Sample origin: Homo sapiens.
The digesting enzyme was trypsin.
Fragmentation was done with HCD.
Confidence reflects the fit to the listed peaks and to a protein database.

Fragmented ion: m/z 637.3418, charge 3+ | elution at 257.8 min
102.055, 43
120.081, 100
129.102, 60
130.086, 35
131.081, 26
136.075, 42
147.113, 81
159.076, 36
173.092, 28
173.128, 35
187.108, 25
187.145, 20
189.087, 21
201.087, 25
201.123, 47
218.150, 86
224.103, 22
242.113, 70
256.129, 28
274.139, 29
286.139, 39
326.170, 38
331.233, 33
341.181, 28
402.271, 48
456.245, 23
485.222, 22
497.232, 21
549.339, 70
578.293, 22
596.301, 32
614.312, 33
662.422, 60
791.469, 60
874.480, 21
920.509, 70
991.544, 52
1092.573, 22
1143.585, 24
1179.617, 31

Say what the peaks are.
imm E 102.055 | imm F 120.081 | y1-H2O 129.102 | y1-NH3 130.086 | a2 131.081 | y1 147.113 | b2 159.076 | int TA 173.092 | int VS 187.108 | int ST 189.087 | int AE 201.087 | y2-NH3 201.123 | y2 218.150 | b3-H2O 242.113 | int VSS-H2O 256.129 | int VSS 274.139 | y3 331.233 | b4-H2O 341.181 | y4 402.271 | y5 549.339 | b7-H2O 614.312 | y6 662.422 | y7 791.469 | y8 920.509 | y9 991.544 | y11 1179.617

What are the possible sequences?
ASTVSSVVSTAEEIFAIAK (99%)